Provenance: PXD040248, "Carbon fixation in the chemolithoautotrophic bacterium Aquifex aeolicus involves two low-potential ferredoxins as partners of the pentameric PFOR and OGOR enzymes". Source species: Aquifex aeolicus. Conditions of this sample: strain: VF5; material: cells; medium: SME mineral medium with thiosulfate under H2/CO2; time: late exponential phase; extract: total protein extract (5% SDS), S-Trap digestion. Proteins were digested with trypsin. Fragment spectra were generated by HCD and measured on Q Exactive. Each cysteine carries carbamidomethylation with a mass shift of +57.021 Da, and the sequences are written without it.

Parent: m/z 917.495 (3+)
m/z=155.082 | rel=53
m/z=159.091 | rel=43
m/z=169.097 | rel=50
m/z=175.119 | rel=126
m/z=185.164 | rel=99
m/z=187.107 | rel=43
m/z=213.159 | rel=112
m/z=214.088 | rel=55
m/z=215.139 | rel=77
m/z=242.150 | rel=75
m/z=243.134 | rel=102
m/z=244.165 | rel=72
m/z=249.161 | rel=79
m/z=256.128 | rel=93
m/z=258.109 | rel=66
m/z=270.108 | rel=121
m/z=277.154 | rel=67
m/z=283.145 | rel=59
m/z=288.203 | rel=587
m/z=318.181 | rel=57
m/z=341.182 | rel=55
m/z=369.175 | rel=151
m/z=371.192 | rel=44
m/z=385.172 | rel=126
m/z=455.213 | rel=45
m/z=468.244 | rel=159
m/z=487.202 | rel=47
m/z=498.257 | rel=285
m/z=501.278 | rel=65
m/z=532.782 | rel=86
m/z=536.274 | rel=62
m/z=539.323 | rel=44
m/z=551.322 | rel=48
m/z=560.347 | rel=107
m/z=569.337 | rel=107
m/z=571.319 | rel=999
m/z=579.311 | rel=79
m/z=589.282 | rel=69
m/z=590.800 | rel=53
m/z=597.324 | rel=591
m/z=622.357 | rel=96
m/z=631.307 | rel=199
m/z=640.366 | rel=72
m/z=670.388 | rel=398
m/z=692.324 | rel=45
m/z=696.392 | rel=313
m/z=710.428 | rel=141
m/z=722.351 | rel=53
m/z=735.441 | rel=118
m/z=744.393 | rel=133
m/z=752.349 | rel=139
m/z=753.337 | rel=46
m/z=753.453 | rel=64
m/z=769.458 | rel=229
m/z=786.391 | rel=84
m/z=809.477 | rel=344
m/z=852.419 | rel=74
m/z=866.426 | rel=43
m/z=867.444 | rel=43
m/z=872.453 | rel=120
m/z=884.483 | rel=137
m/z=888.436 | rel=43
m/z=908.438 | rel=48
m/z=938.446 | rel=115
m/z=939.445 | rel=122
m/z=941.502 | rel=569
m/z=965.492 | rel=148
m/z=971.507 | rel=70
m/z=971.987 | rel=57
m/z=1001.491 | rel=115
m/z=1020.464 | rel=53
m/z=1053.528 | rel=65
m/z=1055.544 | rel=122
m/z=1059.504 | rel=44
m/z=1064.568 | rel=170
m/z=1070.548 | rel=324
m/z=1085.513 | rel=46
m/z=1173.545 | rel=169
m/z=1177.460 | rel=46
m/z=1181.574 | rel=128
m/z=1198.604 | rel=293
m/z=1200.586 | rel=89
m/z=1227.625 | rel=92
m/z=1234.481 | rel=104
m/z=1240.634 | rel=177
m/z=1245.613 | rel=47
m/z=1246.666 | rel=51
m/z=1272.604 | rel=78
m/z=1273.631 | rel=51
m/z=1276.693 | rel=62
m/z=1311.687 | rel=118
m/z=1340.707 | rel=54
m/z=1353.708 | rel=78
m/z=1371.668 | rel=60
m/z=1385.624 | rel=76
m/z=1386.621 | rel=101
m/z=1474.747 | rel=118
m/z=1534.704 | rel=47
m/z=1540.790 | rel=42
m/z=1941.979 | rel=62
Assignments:
155.08 → int PG
169.10 → int PA
175.12 → y(1)+
185.16 → a(2)+
213.16 → b(2)+
215.14 → int EL-CO
242.15 → int IQ
243.13 → int EL
256.13 → int PAS
258.11 → int QE
270.11 → int PGD
277.15 → y(5)-H2O++
288.20 → y(2)+
369.18 → int VPGD
371.19 → int IQE
385.17 → int PASE
468.24 → int PGDVV
498.26 → int PASEL
571.32 → y(5)+
579.31 → b(6)-H2O+
590.80 → y(11)-H2O++
597.32 → b(6)+
631.31 → int PGDVVY
670.39 → y(6)+
769.46 → y(7)+
809.48 → b(8)+
884.48 → y(8)+
941.50 → y(9)+
971.51 → y(18)++
1053.53 → y(10)-NH3+
1070.55 → y(10)+
1181.57 → y(11)-NH3+
1198.60 → y(11)+
1311.69 → y(12)+
1474.75 → y(13)+
1941.98 → y(18)+
Candidate: VIPASELVPGDVVYIQEGDVVPADIR (0.98)
Modifications: none
Molecular formula: C124H200N30O40
Theoretical neutral mass: 2749.4538 Da
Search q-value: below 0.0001
Protein: Cation transporting ATPase (E1-E2 family) (ctrA1, O66938)
Position in protein: 125-150
Taxon: Aquifex aeolicus
Precursor neutral mass: 2749.463 Da
Stretches of unproven order: V1-I2, P3-E6, L7-V8, P9-V13, P22-D24